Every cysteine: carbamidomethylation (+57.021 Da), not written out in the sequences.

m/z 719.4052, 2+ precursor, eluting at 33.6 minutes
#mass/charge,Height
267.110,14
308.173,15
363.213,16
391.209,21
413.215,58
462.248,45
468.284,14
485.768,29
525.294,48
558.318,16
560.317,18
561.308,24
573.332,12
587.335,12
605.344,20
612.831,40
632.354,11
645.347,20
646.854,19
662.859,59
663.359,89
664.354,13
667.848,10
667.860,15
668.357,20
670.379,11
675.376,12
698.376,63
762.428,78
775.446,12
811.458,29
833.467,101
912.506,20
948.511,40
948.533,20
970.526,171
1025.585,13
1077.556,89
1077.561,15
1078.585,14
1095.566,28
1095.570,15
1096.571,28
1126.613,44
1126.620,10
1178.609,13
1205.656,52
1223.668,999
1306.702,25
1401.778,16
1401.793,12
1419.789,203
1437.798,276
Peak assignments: 413.215 y3, 663.359 y5, 762.428 y6, 833.467 y7, 970.526 y8, 485.768 y8 2+, 1126.613 y10, 1223.668 y11, 662.859 y12 2+, 468.284 b5, 605.344 b6, 775.446 b8, 912.506 b9, 1025.585 b10, 645.347 y5-H2O, 1205.656 y11-H2O, 1306.702 y12-H2O, 587.335 b6-H2O, 1437.798 p, 267.110 int(HE), 308.173 int(VHA), 391.209 int(PGVH), 462.248 int(PGVHA)
Proposed peptide: LTPGVHAVHIHEK - 99%
Mods: none | Elemental formula: C65H104N20O17 | Precursor error: +4.9 ppm | Matched intensity: 71% | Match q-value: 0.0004 | Organism: Chryseobacterium nematophagum | Precursor neutral mass: 1436.796 Da | Residues whose order the peaks leave open: G4-V5, H11-K13

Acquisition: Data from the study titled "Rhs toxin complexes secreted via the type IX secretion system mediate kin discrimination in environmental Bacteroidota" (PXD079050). Biological source: Chryseobacterium nematophagum. Experimental condition: material: culture supernatant (secreted proteins); genotype: wild type; time: overnight culture; extract: TCA precipitation. Enzymatic digestion was performed using trypsin. Spectra from timsTOF HT.